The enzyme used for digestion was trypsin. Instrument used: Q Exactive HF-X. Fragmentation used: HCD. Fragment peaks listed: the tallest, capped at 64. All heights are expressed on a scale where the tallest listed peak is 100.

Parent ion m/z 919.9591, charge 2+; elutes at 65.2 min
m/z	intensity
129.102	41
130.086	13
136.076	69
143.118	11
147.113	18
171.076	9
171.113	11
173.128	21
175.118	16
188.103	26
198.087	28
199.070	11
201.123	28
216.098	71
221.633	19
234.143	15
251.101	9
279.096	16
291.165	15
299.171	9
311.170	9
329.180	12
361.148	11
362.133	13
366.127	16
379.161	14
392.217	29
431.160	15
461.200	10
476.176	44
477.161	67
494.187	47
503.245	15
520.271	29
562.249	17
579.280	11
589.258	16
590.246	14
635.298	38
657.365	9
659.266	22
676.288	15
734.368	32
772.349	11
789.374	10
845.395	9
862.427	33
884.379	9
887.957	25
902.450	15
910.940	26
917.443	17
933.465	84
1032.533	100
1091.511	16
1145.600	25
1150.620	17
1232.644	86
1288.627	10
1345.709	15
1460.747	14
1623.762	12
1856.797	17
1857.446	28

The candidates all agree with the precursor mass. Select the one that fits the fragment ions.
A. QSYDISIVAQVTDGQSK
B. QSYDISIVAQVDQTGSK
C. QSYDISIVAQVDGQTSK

B, that is, QSYDISIVAQVDQTGSK. Totals of matched b and y ions: 14 for A, 17 for B and 15 for C.

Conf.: 99%
Identified fragments: 147.113 [y1], 234.143 [y2], 291.165 [y3], 392.217 [y4], 520.271 [y5], 635.298 [y6], 734.368 [y7], 862.427 [y8], 933.465 [y9], 1032.533 [y10], 1145.600 [y11], 1232.644 [y12], 1345.709 [y13], 1460.747 [y14], 216.098 [b2], 379.161 [b3], 494.187 [b4], 129.102 [y1-H2O], 130.086 [y1-NH3], 503.245 [y5-NH3], 845.395 [y8-NH3], 198.087 [b2-H2O], 199.070 [b2-NH3], 361.148 [b3-H2O], 362.133 [b3-NH3], 476.176 [b4-H2O], 477.161 [b4-NH3], 589.258 [b5-H2O], 590.246 [b5-NH3], 676.288 [b6-H2O], 789.374 [b7-H2O], 188.103 [a2], 910.940 [p-H2O 2+], 143.118 [int VA-CO], 171.113 [int VA], 173.128 [int IS-CO], 201.123 [int IS], 251.101 [int SY], 279.096 [int YD], 299.171 [int VAQ], 366.127 [int SYD], 136.076 [immonium Y]